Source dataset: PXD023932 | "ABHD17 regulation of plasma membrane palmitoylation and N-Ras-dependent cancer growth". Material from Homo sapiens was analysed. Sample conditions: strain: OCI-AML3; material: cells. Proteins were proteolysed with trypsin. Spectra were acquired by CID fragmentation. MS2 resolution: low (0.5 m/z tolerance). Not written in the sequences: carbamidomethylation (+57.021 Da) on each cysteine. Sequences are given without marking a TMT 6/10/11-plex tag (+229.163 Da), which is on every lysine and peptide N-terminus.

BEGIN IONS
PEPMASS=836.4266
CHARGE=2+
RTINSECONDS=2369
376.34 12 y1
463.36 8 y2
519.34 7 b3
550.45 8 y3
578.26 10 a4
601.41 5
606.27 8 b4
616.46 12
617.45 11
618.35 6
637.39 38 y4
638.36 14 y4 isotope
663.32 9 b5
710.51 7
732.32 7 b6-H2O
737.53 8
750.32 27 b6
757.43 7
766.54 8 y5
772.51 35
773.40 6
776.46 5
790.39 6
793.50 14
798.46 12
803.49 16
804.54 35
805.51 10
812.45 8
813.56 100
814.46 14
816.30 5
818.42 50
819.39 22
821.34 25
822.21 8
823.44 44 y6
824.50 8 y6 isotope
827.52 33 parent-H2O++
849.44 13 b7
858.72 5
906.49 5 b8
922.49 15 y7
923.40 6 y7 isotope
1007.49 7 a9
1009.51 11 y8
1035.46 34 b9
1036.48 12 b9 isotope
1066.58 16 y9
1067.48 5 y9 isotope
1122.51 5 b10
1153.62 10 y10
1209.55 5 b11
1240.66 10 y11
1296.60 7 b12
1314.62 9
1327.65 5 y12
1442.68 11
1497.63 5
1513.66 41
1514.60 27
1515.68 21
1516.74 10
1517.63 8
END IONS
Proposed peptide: S(+27.99)SSSGSVGESSSK - likely; alternatively SS(+27.99)SSGSVGESSSK - long shot; alternatively SSS(+27.99)SGSVGESSSK - long shot
Too few site-determining ions to place the modification firmly.
Source protein: Keratin, type I cytoskeletal 10 (KRT10, P13645)
Location: 568-580
Taxon: Homo sapiens
Measured neutral mass: 1670.839 Da